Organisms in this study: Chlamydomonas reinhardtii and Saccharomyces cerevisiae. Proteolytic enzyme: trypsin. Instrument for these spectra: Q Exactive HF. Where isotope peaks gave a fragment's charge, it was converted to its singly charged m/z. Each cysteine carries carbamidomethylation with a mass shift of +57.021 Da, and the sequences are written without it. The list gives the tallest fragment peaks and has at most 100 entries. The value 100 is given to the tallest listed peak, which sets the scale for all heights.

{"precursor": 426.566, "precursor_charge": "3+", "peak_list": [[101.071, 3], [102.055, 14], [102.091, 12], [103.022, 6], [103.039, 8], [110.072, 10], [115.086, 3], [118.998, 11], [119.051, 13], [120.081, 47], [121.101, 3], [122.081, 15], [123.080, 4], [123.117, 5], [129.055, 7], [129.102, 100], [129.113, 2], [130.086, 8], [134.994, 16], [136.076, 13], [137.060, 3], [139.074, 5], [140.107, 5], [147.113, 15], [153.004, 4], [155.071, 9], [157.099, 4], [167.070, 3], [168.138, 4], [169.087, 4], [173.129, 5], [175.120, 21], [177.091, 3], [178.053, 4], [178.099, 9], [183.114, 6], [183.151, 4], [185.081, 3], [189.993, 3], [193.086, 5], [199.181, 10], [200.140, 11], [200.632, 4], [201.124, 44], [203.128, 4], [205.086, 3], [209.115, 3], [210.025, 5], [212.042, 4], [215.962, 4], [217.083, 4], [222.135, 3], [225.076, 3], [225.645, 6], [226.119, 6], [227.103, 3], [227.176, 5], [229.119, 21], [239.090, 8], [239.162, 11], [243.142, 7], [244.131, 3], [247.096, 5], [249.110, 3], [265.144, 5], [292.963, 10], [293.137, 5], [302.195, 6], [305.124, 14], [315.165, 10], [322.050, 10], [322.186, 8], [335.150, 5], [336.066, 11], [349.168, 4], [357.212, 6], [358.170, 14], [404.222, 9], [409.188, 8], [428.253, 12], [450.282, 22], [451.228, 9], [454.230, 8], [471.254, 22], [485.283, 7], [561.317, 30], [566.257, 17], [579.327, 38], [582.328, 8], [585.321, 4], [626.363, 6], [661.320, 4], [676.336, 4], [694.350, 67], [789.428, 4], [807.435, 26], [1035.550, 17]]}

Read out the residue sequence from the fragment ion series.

The 3+ precursor at m/z 426.566 corresponds to a neutral mass of 1276.676 Da.

Beginning at water plus a proton (19.018), read the y ions from the C-terminus:
y1 147.113: +128.095 = K
y3 450.282: +303.169 = a gap consistent with F + R
y4 579.327: +129.045 = E
y5 694.350: +115.023 = D
y6 807.435: +113.085 = L/I
y8 1035.550: +228.115 = a gap consistent with D + L/I, or E + V
Going from the last y ion to the whole peptide (MH+): 242.13 = a gap consistent with E + L/I, or K + N

For the b series, read from the N-terminus and start from a proton (1.007):
b2 243.142: +242.135 = a gap consistent with E + L/I, or K + N
b3 358.170: +115.028 = D
b4 471.254: +113.084 = L/I

Combined: [gap 242.135]DLLDE[gap 303.169]K. These steps give only the mass of each gap. Any L could be I.

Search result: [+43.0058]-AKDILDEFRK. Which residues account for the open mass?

242.135: [+43.0058]-AK, 242.138 by calculation
303.169: FR, 303.170 by calculation
Calculated mass 1276.678 Da; observed 1276.676 Da.

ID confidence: 90%
Peak labels:
| m/z | ion |
|---|---|
| 102.055 | imm E |
| 120.081 | imm F |
| 129.102 | y1-H2O |
| 129.113 | imm R |
| 130.086 | y1-NH3 |
| 147.113 | y1 |
| 225.645 | y3++ |
| 226.119 | b2-NH3 |
| 243.142 | b2 |
| 357.212 | KDI internal |
| 358.170 | b3 |
| 404.222 | y6++ |
| 450.282 | y3 |
| 454.230 | b4-NH3 |
| 471.254 | b4 |
| 561.317 | y4-H2O |
| 579.327 | y4 |
| 582.328 | y9++ |
| 676.336 | y5-H2O |
| 694.350 | y5 |
| 789.428 | y6-H2O |
| 807.435 | y6 |
| 1035.550 | y8 |